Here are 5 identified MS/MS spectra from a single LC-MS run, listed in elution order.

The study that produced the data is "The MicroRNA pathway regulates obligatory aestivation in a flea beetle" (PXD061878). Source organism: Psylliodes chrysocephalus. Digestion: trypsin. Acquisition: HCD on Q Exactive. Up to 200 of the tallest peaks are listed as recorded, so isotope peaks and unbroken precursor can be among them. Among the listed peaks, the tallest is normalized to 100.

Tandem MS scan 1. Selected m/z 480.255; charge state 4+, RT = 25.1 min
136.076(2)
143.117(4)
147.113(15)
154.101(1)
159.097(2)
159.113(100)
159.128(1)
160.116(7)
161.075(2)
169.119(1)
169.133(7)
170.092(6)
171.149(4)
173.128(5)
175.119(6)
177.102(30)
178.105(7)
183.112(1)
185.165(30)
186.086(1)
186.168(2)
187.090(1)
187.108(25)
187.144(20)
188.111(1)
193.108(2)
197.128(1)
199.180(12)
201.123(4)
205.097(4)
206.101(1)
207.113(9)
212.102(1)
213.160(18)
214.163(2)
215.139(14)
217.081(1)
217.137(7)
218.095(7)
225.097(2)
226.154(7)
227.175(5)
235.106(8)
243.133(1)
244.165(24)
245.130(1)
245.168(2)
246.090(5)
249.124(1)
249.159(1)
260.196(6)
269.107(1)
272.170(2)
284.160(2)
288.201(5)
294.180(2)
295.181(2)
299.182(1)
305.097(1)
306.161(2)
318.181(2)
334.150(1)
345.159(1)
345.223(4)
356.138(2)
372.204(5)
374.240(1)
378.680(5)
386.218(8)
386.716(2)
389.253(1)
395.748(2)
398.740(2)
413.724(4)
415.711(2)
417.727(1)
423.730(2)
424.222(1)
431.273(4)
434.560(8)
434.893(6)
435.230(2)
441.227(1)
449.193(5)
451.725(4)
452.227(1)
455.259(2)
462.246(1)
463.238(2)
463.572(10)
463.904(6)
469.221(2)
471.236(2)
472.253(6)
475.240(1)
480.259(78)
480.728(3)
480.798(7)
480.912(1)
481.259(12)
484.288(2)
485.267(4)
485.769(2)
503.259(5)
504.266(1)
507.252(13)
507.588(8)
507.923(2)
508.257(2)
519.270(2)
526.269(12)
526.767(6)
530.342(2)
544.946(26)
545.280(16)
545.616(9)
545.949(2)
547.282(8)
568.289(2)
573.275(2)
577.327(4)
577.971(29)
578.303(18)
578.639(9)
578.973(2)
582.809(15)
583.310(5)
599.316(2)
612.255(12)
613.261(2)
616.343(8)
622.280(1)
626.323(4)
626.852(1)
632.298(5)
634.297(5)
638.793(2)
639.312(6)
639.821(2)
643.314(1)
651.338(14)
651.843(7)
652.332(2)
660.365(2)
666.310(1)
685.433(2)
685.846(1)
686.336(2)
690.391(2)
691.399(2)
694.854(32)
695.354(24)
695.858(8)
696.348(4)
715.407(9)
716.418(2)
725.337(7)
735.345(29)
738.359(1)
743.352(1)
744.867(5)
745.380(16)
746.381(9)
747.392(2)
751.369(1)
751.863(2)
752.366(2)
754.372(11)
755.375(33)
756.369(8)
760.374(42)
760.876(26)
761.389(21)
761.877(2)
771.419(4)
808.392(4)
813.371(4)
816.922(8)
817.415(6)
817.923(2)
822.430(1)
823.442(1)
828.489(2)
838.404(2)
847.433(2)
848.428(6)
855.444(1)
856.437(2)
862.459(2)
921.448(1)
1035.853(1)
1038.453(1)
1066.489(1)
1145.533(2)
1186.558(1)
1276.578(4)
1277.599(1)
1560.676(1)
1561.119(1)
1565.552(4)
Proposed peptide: SVVLMSHLGRPDGNPNPK, 0.99
Modified residues: none; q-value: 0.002
Identified fragments: 159.113 a2; 760.374 y14++; 694.854 y13++; 185.165 int VL-CO; 577.971 y16+++; 760.876 y14++ 13C; 544.946 y15+++; 187.108 b2; 244.165 y2; 695.354 y13++ 13C; 213.160 int VL; 578.303 y16+++ 13C; 545.280 y15+++ 13C; 582.809 y11++; 147.113 y1; 651.338 y12++; 507.252 y14+++; 526.269 y10++; 463.572 y13+++; 545.616 y15+++ 13C2; 578.639 y16+++ 13C2; 507.588 y14+++ 13C; 434.560 y12+++; 816.922 y15++; 695.858 y13++ 13C2; 651.843 y12++ 13C; 217.137 int LM-CO; 160.116 a2 13C; 226.154 y2-H2O; 434.893 y12+++ 13C; 526.767 y10++ 13C; 463.904 y13+++ 13C; 583.310 y11++ 13C; 626.323 y6; 838.404 y8; 507.923 y14+++ 13C2; 578.973 y16+++ 13C3; 751.863 y14-NH3++; 245.168 y2 13C; 752.366 y14-NH3++ 13C; 186.168 int VL-CO 13C; 455.259 y4; 214.163 int VL 13C; 599.316 b6-H2O; 686.336 y13-NH3++; 356.138 int MSH; 225.097 int SH; 469.221 int LMSH; 508.257 y14+++ 13C3; 545.949 y15+++ 13C3; 435.230 y12+++ 13C2; 751.369 y14-H2O++; 212.102 int NP; 245.130 int LM; 685.846 y13-H2O++; 188.111 b2 13C

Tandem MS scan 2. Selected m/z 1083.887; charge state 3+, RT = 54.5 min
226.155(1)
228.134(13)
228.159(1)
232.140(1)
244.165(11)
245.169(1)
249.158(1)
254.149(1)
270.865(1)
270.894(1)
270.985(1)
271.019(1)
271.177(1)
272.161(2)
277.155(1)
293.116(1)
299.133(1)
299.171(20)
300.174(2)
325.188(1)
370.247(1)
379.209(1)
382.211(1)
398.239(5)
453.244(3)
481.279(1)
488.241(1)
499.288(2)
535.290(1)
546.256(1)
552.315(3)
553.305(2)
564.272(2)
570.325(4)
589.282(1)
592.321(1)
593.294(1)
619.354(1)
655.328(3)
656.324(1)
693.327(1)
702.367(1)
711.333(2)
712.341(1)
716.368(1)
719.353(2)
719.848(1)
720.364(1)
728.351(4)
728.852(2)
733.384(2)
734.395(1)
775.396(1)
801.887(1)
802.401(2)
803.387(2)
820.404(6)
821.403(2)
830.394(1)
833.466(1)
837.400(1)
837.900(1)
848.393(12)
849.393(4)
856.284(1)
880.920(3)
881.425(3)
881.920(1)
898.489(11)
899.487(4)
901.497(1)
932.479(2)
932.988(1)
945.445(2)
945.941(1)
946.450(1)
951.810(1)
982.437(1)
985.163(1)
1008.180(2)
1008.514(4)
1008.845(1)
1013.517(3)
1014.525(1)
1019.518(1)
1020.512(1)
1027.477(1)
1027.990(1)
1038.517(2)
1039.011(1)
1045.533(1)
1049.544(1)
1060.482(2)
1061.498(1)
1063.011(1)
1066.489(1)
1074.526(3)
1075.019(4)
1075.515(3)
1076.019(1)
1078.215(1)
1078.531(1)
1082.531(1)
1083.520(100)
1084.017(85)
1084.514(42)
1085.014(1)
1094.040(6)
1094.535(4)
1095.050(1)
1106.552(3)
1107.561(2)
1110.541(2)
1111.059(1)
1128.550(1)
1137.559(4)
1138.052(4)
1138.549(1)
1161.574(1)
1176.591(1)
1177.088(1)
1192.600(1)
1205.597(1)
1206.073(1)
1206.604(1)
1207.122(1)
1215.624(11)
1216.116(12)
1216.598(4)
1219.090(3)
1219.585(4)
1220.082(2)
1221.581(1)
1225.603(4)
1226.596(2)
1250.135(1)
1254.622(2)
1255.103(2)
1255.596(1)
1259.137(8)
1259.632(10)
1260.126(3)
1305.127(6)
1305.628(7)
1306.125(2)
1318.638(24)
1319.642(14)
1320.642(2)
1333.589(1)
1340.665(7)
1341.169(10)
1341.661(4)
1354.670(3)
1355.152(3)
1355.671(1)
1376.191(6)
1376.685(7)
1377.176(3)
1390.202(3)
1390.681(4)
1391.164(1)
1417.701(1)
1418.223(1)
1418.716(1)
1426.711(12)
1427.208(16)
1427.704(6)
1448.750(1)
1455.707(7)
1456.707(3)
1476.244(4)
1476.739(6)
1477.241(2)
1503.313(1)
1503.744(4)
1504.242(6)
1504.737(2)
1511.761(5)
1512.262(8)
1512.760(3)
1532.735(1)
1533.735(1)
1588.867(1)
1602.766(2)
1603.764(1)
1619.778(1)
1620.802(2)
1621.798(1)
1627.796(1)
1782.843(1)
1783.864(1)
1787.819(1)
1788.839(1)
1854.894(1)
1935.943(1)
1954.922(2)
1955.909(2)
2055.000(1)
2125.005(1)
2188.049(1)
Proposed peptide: NIAVTAYSPLGSPDRPWAKPDDPVLTEDPK, 0.99
Modified residues: none; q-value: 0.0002
Identified fragments: 299.171 b3; 1427.208 y26++ 13C; 228.134 b2; 1216.116 y22++ 13C; 1426.711 y26++; 898.489 y8; 1215.624 y22++; 244.165 y2; 1341.169 y24++ 13C; 1259.632 y23++ 13C; 1259.137 y23++; 1512.262 y28++ 13C; 1376.685 y25++ 13C; 1340.665 y24++; 1427.704 y26++ 13C2; 1504.242 b28++ 13C; 1476.739 y27++ 13C; 1376.191 y25++; 398.239 b4; 1511.761 y28++; 1341.661 y24++ 13C2; 1476.244 y27++; 1216.598 b23-NH3++; 1503.744 b28++; 899.487 y8 13C; 1225.603 y11; 1008.514 y28+++ 13C; 570.325 b6; 1260.126 y23++ 13C2; 1512.760 y28++ 13C2; 655.328 int PVLTED; 1013.517 y9; 552.315 b6-H2O; 1377.176 y25++ 13C2; 1110.541 y20++; 1008.180 y28+++; 499.288 b5; 1477.241 y27++ 13C2; 803.387 b8-NH3; 300.174 b3 13C; 733.384 b7; 1504.737 b28++ 13C2; 932.479 y16++; 802.401 b8-H2O; 1226.596 y11 13C; 272.161 int AVT; 553.305 b6-NH3; 1038.517 y18++; 932.988 y16++ 13C; 1177.088 b22++ 13C; 1008.845 y28+++ 13C2; 1176.591 b22++; 481.279 b5-H2O; 589.282 y5; 1417.701 y26-H2O++; 702.367 y6; 716.368 b7-NH3; 226.155 y2-H2O; 1014.525 y9 13C; 1078.215 p-NH3+++; 254.149 int AVT-H2O; 271.177 a3; 1128.550 y10; 245.169 y2 13C; 1039.011 y18++ 13C; 370.247 a4; 1250.135 y23-H2O++; 488.241 y4

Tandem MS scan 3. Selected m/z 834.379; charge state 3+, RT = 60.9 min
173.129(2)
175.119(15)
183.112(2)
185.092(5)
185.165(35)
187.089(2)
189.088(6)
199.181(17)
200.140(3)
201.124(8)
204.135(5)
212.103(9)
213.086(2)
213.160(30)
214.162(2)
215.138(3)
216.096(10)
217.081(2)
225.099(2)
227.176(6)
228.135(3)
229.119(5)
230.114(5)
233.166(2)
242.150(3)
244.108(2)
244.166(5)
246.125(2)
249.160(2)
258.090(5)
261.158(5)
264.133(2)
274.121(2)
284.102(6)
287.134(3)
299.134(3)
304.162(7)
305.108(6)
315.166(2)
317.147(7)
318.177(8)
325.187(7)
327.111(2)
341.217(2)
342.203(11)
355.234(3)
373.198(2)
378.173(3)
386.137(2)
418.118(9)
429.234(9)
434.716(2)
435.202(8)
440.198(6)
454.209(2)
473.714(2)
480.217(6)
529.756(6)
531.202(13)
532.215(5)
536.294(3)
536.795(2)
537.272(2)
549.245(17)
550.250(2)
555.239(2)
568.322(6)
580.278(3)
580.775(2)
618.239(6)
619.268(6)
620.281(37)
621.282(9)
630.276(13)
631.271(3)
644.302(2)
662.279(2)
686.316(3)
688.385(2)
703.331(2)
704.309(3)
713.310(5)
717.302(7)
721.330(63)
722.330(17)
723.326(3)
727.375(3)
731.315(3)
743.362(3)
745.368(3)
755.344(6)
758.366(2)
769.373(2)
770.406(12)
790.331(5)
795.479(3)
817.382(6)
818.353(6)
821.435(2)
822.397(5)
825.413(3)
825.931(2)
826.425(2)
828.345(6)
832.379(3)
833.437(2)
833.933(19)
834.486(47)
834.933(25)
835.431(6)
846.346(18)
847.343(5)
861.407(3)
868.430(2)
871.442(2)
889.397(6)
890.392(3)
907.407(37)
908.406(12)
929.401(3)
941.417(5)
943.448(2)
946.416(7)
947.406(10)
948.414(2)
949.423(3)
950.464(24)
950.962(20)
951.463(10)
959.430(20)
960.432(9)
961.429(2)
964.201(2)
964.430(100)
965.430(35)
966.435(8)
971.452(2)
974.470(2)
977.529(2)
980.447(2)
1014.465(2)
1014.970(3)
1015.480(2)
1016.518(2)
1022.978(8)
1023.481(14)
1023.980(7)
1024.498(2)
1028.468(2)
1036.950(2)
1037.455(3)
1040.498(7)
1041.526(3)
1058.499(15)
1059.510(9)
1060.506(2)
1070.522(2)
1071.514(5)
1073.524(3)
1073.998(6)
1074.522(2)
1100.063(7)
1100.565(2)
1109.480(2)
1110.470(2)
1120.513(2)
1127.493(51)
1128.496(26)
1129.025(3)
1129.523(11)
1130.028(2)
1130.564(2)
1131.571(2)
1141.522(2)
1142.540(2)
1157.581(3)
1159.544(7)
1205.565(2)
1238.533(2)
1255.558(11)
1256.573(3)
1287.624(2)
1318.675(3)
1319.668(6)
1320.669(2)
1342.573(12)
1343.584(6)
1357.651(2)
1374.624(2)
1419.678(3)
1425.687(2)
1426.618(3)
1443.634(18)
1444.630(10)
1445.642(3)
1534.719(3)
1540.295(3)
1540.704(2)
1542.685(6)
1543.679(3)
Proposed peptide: LVESPC[+57.0215]C[+57.0215]IVTSQYGWTANMER, 0.99
Modified residues: carbamidomethylation on C6 and carbamidomethylation on C7; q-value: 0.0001
Identified fragments: 964.430 y8; 721.330 y6; 1127.493 y9; 620.281 y5; 907.407 y7; 185.165 a2; 965.430 y8 13C; 213.160 b2; 1128.496 y9 13C; 959.430 b8; 846.346 b7; 1443.634 y12; 722.330 y6 13C; 549.245 y4; 1058.499 b9; 175.119 y1; 630.276 int PC[+57.0215]C[+57.0215]IV; 531.202 int PC[+57.0215]C[+57.0215]I; 908.406 y7 13C; 1342.573 y11; 342.203 b3; 1255.558 y10; 947.406 y8-NH3; 216.096 int SQ; 1444.630 y12 13C; 418.118 int PC[+57.0215]C[+57.0215]; 621.282 y5 13C; 429.234 b4; 960.432 b8 13C; 1059.510 b9 13C; 966.435 y8 13C2; 435.202 y3; 201.124 int VT; 304.162 y2; 1040.498 b9-H2O; 317.147 int TSQ; 1159.544 b10; 946.416 y8-H2O; 818.353 a7; 889.397 y7-H2O; 1343.584 y11 13C; 619.268 y10-H2O++; 1542.685 y13; 189.088 int TS; 828.345 b7-H2O; 713.310 y12-H2O++; 941.417 b8-H2O; 532.215 y4-NH3; 185.092 int SP; 258.090 int PC[+57.0215]; 847.343 b7 13C; 229.119 int VE; 704.309 y6-NH3; 299.134 int TSQ-H2O; 1426.618 y12-NH3; 1543.679 y13 13C; 1037.455 y17++ 13C; 686.316 b6; 1445.642 y12 13C2; 287.134 y2-NH3; 1036.950 y17++; 1374.624 b12; 1060.506 b9 13C2; 473.714 y8-H2O++; 1238.533 y10-NH3; 948.414 y8-NH3 13C; 244.108 int GW; 1109.480 y9-H2O; 183.112 int VT-H2O; 173.129 int VT-CO; 274.121 int C[+57.0215]I; 454.209 y7++; 246.125 int C[+57.0215]I-CO; 217.081 int ES; 555.239 y9-H2O++; 214.162 b2 13C; 550.250 y4 13C; 961.429 b8 13C2

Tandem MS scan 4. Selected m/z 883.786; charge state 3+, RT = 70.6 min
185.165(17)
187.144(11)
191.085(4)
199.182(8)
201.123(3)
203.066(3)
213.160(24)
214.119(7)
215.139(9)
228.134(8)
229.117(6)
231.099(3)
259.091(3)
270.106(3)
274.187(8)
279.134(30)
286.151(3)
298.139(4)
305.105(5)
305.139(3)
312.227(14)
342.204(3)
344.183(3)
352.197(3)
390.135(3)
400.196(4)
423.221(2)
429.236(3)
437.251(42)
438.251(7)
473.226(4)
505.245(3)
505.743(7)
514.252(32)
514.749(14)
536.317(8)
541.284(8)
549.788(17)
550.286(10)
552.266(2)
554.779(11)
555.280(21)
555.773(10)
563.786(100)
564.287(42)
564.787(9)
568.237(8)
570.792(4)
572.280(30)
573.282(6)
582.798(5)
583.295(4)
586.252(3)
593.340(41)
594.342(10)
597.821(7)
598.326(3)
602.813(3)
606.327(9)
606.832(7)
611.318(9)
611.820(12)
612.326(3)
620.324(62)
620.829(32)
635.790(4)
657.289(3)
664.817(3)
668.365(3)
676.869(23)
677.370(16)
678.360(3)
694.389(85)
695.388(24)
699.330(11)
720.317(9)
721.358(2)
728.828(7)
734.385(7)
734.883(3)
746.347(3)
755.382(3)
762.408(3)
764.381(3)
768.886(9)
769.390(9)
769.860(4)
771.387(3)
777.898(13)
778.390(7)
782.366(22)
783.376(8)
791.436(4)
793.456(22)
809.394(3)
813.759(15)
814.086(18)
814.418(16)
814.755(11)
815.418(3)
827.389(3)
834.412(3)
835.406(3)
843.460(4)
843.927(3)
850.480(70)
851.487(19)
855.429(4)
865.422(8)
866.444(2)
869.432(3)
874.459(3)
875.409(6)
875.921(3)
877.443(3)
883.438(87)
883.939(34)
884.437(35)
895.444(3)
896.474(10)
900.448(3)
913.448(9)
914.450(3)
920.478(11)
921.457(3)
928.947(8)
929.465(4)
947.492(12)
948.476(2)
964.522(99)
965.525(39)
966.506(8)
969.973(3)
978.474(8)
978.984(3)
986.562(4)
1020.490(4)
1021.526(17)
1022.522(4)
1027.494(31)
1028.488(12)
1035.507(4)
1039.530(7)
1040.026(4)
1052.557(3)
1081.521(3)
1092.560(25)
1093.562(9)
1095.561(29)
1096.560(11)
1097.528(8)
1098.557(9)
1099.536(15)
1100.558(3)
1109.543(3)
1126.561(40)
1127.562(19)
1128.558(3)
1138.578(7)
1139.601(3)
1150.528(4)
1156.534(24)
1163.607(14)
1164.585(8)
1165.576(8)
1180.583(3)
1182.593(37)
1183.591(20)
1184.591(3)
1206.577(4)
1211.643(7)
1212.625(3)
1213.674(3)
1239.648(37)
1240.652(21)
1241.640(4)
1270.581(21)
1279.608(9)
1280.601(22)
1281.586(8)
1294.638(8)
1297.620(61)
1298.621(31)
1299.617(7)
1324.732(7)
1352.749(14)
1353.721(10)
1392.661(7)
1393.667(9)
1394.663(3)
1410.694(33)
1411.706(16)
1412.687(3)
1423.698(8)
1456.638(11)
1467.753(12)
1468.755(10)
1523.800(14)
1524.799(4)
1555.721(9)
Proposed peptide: GTEQRPPFNVLIDSMNGVTGVYVR, 0.99
Modified residues: none; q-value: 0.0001
Identified fragments: 563.786 b10++; 964.522 y9; 694.389 y6; 850.480 y8; 620.324 b11++; 1297.620 y12; 437.251 y3; 564.287 b10++ 13C; 593.340 y5; 1126.561 b10; 965.525 y9 13C; 1182.593 y11; 1239.648 b11; 1410.694 y13; 620.829 b11++ 13C; 514.252 b9++; 1027.494 b9; 1298.621 y12 13C; 572.280 b5; 1095.561 y10; 695.388 y6 13C; 213.160 int VL; 676.869 b12++; 1280.601 y12-NH3; 793.456 y7; 555.280 b10-NH3++; 1240.652 b11 13C; 1183.591 y11 13C; 1127.562 b10 13C; 851.487 y8 13C; 185.165 int VL-CO; 677.370 b12++ 13C; 1411.706 y13 13C; 514.749 b9++ 13C; 1523.800 y14; 1352.749 b12; 777.898 b14++; 1028.488 b9 13C; 947.492 y9-NH3; 611.820 b11-NH3++; 1467.753 b13; 1096.560 y10 13C; 554.779 b10-H2O++; 594.342 y5 13C; 1468.755 b13 13C; 564.787 b10++ 13C2; 1279.608 y12-H2O; 913.448 b8; 769.390 b14-H2O++ 13C; 768.886 b14-H2O++; 1393.667 y13-NH3; 611.318 b11-H2O++; 1165.576 y11-NH3; 928.947 b17++; 536.317 y4; 978.474 b18++; 274.187 y2; 1164.585 y11-H2O; 1039.530 y19++; 438.251 y3 13C; 1299.617 y12 13C2; 505.743 b9-NH3++; 1324.732 a12; 734.385 b13++; 214.119 int NV; 229.117 int ID; 573.282 b5 13C; 582.798 y11-H2O++; 1040.026 y19++ 13C; 583.295 y11-H2O++ 13C; 1524.799 y14 13C; 1020.490 b19-NH3++; 834.412 b15-H2O++; 612.326 b11-NH3++ 13C; 505.245 b9-H2O++; 201.123 int VT; 1394.663 y13-NH3 13C; 895.444 b8-H2O; 969.973 b18-NH3++; 1184.591 y11 13C2; 734.883 b13++ 13C; 914.450 b8 13C; 270.106 b3-H2O; 342.204 int LID; 1109.543 b10-NH3; 762.408 y14++; 203.066 int DS; 231.099 int TE; 900.448 b16++; 429.236 int LIDS; 668.365 b12-NH3++; 1128.558 b10 13C2

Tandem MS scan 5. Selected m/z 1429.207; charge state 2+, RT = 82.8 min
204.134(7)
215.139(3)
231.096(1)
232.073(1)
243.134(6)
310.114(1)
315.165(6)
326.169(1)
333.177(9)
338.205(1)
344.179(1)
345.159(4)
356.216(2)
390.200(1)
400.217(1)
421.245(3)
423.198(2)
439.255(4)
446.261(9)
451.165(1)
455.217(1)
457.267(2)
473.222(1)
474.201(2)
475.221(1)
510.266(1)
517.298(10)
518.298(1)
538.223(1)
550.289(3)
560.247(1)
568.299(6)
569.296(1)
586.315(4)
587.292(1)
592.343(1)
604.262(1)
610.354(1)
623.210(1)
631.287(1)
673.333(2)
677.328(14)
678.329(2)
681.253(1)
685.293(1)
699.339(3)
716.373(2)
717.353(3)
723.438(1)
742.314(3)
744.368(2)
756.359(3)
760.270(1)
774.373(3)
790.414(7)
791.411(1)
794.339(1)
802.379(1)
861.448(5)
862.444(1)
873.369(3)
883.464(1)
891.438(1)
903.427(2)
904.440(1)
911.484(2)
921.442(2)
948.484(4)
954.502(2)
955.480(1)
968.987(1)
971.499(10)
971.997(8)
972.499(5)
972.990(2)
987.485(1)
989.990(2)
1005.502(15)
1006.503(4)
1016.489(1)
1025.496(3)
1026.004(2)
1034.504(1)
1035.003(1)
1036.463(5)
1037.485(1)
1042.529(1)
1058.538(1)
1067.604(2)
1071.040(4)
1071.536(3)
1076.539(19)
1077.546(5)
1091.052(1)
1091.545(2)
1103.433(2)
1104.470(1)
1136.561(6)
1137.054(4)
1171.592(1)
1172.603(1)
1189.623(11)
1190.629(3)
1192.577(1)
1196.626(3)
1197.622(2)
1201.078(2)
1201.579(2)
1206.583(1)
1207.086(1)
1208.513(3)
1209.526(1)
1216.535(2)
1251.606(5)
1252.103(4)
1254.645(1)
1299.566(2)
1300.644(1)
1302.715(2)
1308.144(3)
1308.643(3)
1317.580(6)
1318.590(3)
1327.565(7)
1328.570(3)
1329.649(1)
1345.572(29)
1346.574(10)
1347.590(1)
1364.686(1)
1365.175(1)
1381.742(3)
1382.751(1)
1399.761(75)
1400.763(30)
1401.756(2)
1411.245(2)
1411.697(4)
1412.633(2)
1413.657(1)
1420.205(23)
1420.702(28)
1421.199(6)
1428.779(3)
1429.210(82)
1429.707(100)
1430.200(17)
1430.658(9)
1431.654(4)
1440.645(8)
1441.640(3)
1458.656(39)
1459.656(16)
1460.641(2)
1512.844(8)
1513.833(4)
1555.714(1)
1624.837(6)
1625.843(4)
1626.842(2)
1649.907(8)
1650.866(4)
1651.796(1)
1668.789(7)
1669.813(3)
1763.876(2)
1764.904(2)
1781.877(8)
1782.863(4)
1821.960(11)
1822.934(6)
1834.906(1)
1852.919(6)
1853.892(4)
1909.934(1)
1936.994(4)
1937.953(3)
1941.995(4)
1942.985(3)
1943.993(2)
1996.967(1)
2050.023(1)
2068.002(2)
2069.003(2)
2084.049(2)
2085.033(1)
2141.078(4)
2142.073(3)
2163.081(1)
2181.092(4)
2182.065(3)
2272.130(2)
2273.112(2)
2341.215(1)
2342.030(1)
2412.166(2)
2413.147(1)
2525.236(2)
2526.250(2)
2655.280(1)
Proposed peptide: ELLTEMGFDGDHIPIIAGSALC[+57.0215]ALEGK, 0.99
Modified residues: carbamidomethylation on C22; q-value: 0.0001
Identified fragments: 1429.707 p++ 13C; 1429.210 p++; 1399.761 y14; 1458.656 b13; 1400.763 y14 13C; 1345.572 b12; 1420.702 p-H2O++ 13C; 1420.205 p-H2O++; 1076.539 y11; 1430.200 p++ 13C2; 1459.656 b13 13C; 1005.502 y10; 677.328 y6; 1189.623 y12; 1821.960 y18; 1346.574 b12 13C; 517.298 y5; 446.261 y4; 1430.658 a13; 333.177 y3; 1440.645 b13-H2O; 1649.907 y16; 1512.844 y15; 1781.877 b16; 790.414 y7; 1327.565 b12-H2O; 204.134 y2; 1668.789 b15; 568.299 b5-H2O; 1136.561 y22++; 315.165 y3-H2O; 1852.919 b17; 1317.580 a12; 1421.199 p-H2O++ 13C2; 243.134 b2; 1251.606 y24++; 861.448 y8; 1077.546 y11 13C; 1036.463 b9; 1071.040 y21++; 2181.092 b21; 2141.078 y21; 1137.054 y22++ 13C; 1252.103 y24++ 13C; 1936.994 y19; 1006.503 y10 13C; 948.484 y9; 586.315 b5; 439.255 b4-H2O; 1431.654 a13 13C; 345.159 int ALC[+57.0215]; 1308.144 y25++; 699.339 b6-H2O; 2142.073 y21 13C; 1381.742 y14-H2O; 717.353 b6; 1190.629 y12 13C; 1071.536 y21++ 13C; 1441.640 b13-H2O 13C; 1208.513 b11; 1308.643 y25++ 13C; 215.139 a2; 756.359 b7-H2O; 1328.570 b12-H2O 13C; 774.373 b7; 1318.590 a12 13C; 1025.496 b20-H2O++; 356.216 b3; 457.267 b4; 1763.876 b16-H2O; 1401.756 y14 13C2; 2068.002 b20; 1201.078 y23++; 2069.003 b20 13C; 1026.004 b20-H2O++ 13C; 1201.579 y23++ 13C; 2272.130 y22; 678.329 y6 13C; 474.201 int C[+57.0215]ALE; 423.198 int GDHI; 1302.715 y13; 2525.236 b24; 2526.250 b24 13C; 921.442 b8; 903.427 b8-H2O; 989.990 b19-H2O++; 1091.545 b21++ 13C; 911.484 y18++; 2412.166 b23; 2084.049 y20; 451.165 int MGFD; 232.073 int C[+57.0215]A; 1909.934 b18; 310.114 int GDH; 955.480 b18++; 1834.906 b17-H2O; 1996.967 b19; 1172.603 y12-NH3; 791.411 y7 13C; 862.444 y8 13C; 475.221 int LTEM; 968.987 y19++; 1382.751 y14-H2O 13C; 1042.529 y20++; 1364.686 y26++; 1058.538 y11-H2O; 344.179 int LTE; 1209.526 b11 13C; 2163.081 b21-H2O; 987.485 y10-H2O; 1035.003 b20++ 13C; 231.096 int TE; 1206.583 b23++; 1034.504 b20++; 1091.052 b21++; 1555.714 b14; 518.298 y5 13C; 891.438 b16++; 326.169 int LTE-H2O; 1207.086 b23++ 13C; 338.205 b3-H2O; 1192.577 y23-NH3++